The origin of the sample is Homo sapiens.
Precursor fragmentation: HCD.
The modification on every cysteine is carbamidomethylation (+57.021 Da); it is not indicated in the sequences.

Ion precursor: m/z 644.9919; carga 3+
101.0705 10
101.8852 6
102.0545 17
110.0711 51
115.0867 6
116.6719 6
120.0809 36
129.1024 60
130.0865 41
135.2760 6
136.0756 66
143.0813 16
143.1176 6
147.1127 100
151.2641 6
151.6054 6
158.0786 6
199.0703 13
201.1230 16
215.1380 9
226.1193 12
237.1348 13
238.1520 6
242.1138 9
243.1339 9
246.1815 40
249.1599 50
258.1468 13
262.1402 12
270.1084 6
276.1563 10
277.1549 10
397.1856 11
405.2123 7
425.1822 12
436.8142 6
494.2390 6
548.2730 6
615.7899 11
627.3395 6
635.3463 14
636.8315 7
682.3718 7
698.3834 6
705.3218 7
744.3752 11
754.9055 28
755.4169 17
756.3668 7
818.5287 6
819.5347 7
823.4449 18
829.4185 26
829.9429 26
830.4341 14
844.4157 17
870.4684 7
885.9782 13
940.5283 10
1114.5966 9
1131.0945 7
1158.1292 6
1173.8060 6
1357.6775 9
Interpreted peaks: 147.1127 y1 | 276.1563 y2 | 754.9055 y12²⁺ | 823.4449 y13²⁺ | 425.1822 b4 | 829.4185 b14²⁺ | 129.1024 y1-H2O | 130.0865 y1-NH3 | 258.1468 y2-H2O | 270.1084 b3-H2O | 756.3668 b13-NH3²⁺ | 102.0545 a1 | 397.1856 a4 | 110.0711 Imm-H
Candidate: EGTHTRIHATMHREQ(+0.98)K [45%] / EGTHTRIHATMHREQK selected as M+1 [15%]
The 1 Da shift has two readings: isotope or deamidation.
Observed mass: 1931.954 Da